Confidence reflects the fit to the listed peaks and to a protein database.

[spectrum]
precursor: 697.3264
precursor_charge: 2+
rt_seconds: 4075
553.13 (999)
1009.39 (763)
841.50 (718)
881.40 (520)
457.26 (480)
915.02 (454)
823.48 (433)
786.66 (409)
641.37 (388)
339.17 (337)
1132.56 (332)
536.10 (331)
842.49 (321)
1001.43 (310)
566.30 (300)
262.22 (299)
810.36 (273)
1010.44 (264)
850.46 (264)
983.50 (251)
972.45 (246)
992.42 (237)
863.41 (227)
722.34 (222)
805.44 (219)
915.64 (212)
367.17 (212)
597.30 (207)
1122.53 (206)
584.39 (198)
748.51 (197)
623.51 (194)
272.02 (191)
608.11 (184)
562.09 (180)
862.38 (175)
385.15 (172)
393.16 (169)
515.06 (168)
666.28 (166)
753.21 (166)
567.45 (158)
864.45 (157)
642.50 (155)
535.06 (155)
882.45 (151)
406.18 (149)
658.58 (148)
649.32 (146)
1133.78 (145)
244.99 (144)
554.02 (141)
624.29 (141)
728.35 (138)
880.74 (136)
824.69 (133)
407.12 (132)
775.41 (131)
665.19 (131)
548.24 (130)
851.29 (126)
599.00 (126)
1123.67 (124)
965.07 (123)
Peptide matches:
  EAAIKAGSIC[Carbamidomethyl]MNE - very strong, 99%
Monoisotopic mass: 1392.6377 Da
Mass error: +0.4 ppm
Cleavages seen: 10 of 12
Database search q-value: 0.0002
Species: Schizosaccharomyces pombe
Neutral mass: 1392.638 Da
Marked peaks:
262.22,y2
393.16,y3
553.13,y4
666.28,y5
753.21,y6
810.36,y7
881.40,y8
1009.39,y9
1122.53,y10
597.30,y11 2+
272.02,b3
385.15,b4
584.39,b6
641.37,b7
728.35,b8
841.50,b9
1001.43,b10
1132.56,b11
992.42,y9-NH3
367.17,b4-H2O
566.30,b6-H2O
823.48,b9-H2O
983.50,b10-H2O
554.02,y4 13C
642.50,b7 13C
842.49,b9 13C
882.45,y8 13C
1010.44,y9 13C
1123.67,y10 13C

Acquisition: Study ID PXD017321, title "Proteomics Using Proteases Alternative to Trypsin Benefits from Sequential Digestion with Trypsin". Sample source (organism): Schizosaccharomyces pombe OY26. Sample details: strain: oy26; material: whole cell lysate; extract: in-gel digest with GluC. The sample was digested using Glu-C. The peptide ions were fragmented by CID; the mass spectrometer was LTQ Orbitrap Elite. MS2 resolution: low (0.5 m/z tolerance).